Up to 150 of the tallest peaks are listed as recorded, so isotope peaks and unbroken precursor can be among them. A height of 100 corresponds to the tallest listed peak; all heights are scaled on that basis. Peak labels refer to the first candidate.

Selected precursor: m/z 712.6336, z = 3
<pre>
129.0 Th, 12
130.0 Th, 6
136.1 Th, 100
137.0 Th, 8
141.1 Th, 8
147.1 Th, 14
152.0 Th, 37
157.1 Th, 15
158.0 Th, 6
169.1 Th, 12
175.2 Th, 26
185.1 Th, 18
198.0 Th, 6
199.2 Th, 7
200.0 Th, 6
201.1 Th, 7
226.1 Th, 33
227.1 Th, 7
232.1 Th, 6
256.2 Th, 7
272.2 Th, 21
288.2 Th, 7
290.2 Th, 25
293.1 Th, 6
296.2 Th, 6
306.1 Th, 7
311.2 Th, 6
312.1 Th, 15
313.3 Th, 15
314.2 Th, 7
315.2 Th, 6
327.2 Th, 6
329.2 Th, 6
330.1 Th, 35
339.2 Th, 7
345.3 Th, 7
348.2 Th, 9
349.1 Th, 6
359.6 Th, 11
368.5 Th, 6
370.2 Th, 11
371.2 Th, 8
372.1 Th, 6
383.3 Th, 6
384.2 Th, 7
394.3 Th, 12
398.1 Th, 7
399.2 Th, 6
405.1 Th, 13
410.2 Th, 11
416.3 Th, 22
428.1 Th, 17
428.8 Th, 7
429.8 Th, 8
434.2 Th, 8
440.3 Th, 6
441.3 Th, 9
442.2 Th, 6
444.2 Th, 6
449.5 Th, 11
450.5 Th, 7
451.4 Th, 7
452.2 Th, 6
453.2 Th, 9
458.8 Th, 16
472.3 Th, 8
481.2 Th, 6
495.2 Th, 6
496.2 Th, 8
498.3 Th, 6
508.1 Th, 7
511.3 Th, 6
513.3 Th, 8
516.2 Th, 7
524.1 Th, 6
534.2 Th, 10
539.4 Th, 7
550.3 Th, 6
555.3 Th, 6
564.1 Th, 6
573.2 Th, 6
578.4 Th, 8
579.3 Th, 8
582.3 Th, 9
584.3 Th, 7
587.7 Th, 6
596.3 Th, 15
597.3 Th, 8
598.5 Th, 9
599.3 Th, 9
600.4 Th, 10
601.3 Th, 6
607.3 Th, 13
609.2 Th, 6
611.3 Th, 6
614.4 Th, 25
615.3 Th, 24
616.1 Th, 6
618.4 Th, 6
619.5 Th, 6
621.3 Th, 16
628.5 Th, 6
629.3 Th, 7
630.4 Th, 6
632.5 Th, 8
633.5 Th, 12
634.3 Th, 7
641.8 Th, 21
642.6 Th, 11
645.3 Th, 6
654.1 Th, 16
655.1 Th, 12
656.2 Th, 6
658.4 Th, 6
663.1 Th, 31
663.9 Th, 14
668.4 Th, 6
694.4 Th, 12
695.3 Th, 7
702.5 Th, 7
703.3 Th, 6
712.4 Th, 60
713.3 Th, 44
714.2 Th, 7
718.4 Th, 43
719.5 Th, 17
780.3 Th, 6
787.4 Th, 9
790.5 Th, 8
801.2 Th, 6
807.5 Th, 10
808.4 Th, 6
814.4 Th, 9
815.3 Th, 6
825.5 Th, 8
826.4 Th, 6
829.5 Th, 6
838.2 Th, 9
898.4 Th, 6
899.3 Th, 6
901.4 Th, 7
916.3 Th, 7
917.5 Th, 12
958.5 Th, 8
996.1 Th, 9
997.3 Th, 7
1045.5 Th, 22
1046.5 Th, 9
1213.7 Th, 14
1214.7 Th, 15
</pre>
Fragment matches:
y1	175.2
y2	290.2
y3	405.1
y4	534.2
y5	621.3
y6	718.4
b2	185.1
b3	256.2
b5	384.2
b6	513.3
b7	600.4
b9	825.5
y2-H2O	272.2
y7-H3PO4	787.4
y8-H3PO4	901.4
y9-H3PO4	958.5
y10-H3PO4	1045.5
b7-H2O	582.3
y6 isotope	719.5
y10-H3PO4 isotope	1046.5
Potential peptides:
1. LAAGAESPQPASGNS[Phospho]PSEDDR - confident
Modified residues: phosphorylation on S15 | Elemental formula: C82H131N26O39P | Theoretical neutral mass: 2134.8804 Da | Precursor error: -0.7 ppm | Matched intensity: 17% | Bonds covered: 12 of 20 | Protein: Protein kinase C epsilon type (Prkce, P16054) | Protein positions: 323-343 | Taxon: Mus musculus | Residues whose order the peaks leave open: L1-A2, G4-A5, P8-Q9, P10-S15

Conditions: Material from Mus musculus was analysed. Recorded on Orbitrap Fusion Lumos. Fragment tolerance: 0.5 m/z.